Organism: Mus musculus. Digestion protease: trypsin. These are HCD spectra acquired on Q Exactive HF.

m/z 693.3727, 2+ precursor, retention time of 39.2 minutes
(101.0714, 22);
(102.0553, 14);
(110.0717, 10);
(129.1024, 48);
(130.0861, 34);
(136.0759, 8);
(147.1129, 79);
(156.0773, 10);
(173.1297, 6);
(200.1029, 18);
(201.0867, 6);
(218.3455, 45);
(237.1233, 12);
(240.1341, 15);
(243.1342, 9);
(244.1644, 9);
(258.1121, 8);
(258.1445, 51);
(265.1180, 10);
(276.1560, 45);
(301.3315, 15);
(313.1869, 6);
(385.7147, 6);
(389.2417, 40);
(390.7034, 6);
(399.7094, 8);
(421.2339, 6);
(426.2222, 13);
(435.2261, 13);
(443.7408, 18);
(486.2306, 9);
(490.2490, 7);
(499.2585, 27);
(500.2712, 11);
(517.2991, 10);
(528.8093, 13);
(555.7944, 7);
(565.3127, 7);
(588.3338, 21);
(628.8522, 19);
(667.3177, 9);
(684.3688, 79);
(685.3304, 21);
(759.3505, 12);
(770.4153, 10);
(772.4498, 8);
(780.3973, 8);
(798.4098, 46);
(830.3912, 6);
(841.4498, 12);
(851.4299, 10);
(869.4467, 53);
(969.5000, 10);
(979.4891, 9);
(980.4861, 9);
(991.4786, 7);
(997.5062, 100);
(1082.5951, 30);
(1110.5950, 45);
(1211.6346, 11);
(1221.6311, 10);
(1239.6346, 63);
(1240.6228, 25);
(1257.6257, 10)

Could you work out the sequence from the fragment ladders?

The precursor appears at m/z 693.3727 with charge 2+; its neutral mass is 1384.731 Da.

Series: y; read from: C-terminus; start: water plus a proton (19.018):
y1 147.1129: +128.0951 = K
y2 276.1560: +129.0431 = E
y3 389.2417: +113.0857 = L/I
y4 517.2991: +128.0574 = Q
y5 588.3338: +71.0347 = A
y7 772.4498: +184.1160 = a gap that could be A + L/I
From the end of the y ladder to the whole peptide (MH+): 613.29 = an unassigned stretch

Start at 1.007 (a proton) and follow the b series from the N-terminus:
b2 201.0867: +200.0794 = a gap that could be A + E, or C + P
b4 486.2306: +285.1439 = a gap that could be E + R, or V + W
b6 685.3304: +199.0998 = a gap that could be A + Q
b7 798.4098: +113.0794 = L/I
b8 869.4467: +71.0369 = A
b9 997.5062: +128.0595 = Q
b10 1110.5950: +113.0888 = L/I
b11 1239.6346: +129.0396 = E
Last b ion to MH+ minus water: 128.09 = K

b 486.2306 plus y 772.4498 differs from the neutral mass plus two protons by 128.07 = Q
b 685.3304 plus y 772.4498 differs from the neutral mass plus two protons by 71.03 = A

Sequence with mass gaps: [200.0794 Da][285.1439 Da]QALAQLEK. Read L as L or I.

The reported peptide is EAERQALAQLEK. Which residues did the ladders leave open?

EA accounts for the 200.0794 gap (calc. 200.080).
ER accounts for the 285.1439 gap (calc. 285.144).
The whole peptide comes to 1384.731 Da, against 1384.731 measured.

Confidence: 0.99
What each peak is: y1 = 147.11, y2 = 276.16, y3 = 389.24, y4 = 517.30, y5 = 588.33, y7 = 772.45, y9^2 = 528.81, y11^2 = 628.85, b2 = 201.09, b4 = 486.23, b6 = 685.33, b7 = 798.41, b7^2 = 399.71, b8 = 869.45, b8^2 = 435.23, b9 = 997.51, b9^2 = 499.26, b10 = 1110.60, b10^2 = 555.79, b11 = 1239.63, y1-18 = 129.10, y1-17 = 130.09, y2-18 = 258.14, y4-17 = 500.27, b6-18 = 667.32, b7-18 = 780.40, b7-18^2 = 390.70, b8-18 = 851.43, b8-18^2 = 426.22, b9-18 = 979.49, b9-17 = 980.49, b9-18^2 = 490.25, b11-18 = 1221.63, a1 = 102.06, a7 = 770.42, a8 = 841.45, a10 = 1082.60, a11 = 1211.63, prec-18^2 = 684.37, QA internal = 200.10, LE internal = 243.13, QAL internal = 313.19, immonium Q = 101.07